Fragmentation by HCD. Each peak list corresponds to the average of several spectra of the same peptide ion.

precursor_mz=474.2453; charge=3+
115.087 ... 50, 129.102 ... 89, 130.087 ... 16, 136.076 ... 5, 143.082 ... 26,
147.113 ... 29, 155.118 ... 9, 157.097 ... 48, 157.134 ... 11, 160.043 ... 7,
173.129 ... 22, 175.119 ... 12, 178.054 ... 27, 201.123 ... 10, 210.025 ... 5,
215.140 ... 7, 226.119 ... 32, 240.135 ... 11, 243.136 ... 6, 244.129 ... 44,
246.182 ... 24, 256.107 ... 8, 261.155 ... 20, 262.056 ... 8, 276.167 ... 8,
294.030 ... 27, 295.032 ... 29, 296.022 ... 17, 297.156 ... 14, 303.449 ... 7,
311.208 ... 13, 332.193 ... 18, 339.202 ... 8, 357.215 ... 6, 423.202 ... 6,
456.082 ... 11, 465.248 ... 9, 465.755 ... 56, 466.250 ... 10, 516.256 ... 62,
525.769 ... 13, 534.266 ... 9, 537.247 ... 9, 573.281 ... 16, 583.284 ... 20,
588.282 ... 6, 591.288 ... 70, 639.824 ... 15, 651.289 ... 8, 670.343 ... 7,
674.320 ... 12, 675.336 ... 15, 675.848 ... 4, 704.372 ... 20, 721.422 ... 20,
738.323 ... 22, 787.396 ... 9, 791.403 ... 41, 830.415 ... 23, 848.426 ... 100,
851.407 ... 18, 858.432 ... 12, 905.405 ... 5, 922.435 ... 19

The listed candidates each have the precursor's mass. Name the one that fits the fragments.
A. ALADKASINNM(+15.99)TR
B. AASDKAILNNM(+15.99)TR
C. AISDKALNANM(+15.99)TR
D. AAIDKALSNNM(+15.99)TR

D, which is AAIDKALSNNM(+15.99)TR.

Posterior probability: 99%
Fragment assignments:
a2	115.087
b2	143.082
y1	175.119
y2	276.167
y3	423.202
y9++	525.769
y4	537.247
b11++	573.281
y10++	583.284
y11++	639.824
y5	651.289
y6-CH4SO	674.320
y12++	675.336
y12++ isotope	675.848
y6	738.323
y7-CH4SO	787.396
y7	851.407
y8-CH4SO	858.432
y8-NH3	905.405
y8	922.435